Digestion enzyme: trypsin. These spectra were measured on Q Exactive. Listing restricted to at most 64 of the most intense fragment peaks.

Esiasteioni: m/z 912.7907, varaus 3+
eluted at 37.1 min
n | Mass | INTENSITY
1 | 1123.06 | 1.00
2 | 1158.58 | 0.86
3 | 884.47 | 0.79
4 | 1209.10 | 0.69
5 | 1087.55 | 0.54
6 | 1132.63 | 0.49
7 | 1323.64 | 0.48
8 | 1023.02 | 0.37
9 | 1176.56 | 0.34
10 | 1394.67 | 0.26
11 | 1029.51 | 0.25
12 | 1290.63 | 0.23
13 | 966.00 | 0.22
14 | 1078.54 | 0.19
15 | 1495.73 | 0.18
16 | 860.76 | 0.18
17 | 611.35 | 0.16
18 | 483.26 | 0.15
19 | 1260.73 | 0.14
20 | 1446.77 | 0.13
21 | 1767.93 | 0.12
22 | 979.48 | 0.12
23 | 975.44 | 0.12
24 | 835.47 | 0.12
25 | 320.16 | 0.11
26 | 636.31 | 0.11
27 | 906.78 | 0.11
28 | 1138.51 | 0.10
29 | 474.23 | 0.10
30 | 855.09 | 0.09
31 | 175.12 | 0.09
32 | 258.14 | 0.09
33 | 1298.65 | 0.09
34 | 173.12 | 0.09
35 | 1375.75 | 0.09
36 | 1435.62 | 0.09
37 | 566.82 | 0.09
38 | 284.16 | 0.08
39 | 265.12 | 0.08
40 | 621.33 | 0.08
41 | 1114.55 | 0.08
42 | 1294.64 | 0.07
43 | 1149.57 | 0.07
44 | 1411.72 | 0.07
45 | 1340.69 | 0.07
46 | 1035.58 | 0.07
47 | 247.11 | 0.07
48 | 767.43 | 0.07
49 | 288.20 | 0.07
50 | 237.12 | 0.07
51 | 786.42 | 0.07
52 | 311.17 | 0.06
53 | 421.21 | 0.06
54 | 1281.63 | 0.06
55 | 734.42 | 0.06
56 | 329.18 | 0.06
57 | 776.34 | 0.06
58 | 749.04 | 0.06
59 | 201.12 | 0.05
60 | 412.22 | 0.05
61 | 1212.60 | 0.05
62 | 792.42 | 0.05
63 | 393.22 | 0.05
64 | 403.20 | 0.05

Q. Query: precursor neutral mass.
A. With 1.00728 as the proton mass, (m/z − 1.00728) × 3 = 2735.350 Da.

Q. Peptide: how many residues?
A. 25 residues in total.

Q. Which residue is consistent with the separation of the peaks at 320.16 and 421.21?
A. The observed gap, 101.05, agrees with the residue mass of threonine (T), 101.05.

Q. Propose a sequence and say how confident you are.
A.
1. GVYTAAENYPSHADKPSITLVEAFR	almost certain, 99%

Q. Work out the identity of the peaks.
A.
y1 175.12
internal SI 201.12
internal YT-CO 237.12
internal YT-H2O 247.11
internal YT 265.12
y5++ 311.17
b3 320.16
y3 393.22
b4-H2O 403.20
internal ADKP 412.22
b4 421.21
b5-H2O 474.23
y10++ 566.82
y5 621.33
internal PSHADK 636.31
y6 734.42
y14++ 792.42
y7 835.47
y23+++ 860.76
y16++ 884.47
parent-H2O+++ 906.78
y17++ 966.00
y18++ 1023.02
y9 1035.58
y19-H2O++ 1078.54
y19++ 1087.55
y20-NH3++ 1114.55
y20++ 1123.06
y10 1132.63
y21-H2O++ 1149.57
y21++ 1158.58
y22++ 1209.10
y11 1260.73
b24++ 1281.63
y23++ 1290.63
y12 1375.75
y13 1446.77
y16 1767.93